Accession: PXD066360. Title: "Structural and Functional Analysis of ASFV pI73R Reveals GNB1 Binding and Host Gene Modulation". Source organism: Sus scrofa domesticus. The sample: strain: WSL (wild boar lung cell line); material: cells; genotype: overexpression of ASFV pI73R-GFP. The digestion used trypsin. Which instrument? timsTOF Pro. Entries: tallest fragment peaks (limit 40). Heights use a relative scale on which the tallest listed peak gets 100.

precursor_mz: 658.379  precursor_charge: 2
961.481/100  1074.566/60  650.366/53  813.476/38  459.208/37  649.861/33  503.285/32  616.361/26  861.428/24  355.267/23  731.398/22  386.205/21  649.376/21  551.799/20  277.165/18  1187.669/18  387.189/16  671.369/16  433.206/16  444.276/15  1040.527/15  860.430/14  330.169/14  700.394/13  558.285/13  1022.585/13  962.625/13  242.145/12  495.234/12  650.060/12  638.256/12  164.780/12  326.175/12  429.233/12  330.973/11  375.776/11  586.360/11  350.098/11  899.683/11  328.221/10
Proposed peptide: KLITEDLVQEK 99%
Calculated monoisotopic mass: 1314.7395 Da
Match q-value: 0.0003
Measured neutral mass: 1314.743 Da
Order not shown by the fragments: V8-K11
Labelled peaks:
961.481/100[y8]  1074.566/60[y9]  650.366/53[parent-NH3^2+ isotope]  813.476/38[b7]  459.208/37[internal-ITED]  649.861/33[parent-NH3^2+]  503.285/32[y4]  616.361/26[y5]  861.428/24[none]  355.267/23[b3]  731.398/22[y6]  386.205/21[y3-H2O]  649.376/21[parent-H2O^2+]  551.799/20[none]  277.165/18[none]  1187.669/18[y10]  387.189/16[y3-NH3]  671.369/16[none]  433.206/16[none]  444.276/15[none]  1040.527/15[none]  860.430/14[y7]  330.169/14[none]  700.394/13[b6]  558.285/13[none]  1022.585/13[b9-H2O]  962.625/13[none]  242.145/12[none]  495.234/12[none]  650.060/12[none]  638.256/12[none]  164.780/12[none]  326.175/12[none]  429.233/12[none]  330.973/11[none]  375.776/11[none]  586.360/11[none]  350.098/11[none]  899.683/11[none]  328.221/10[internal-LIT]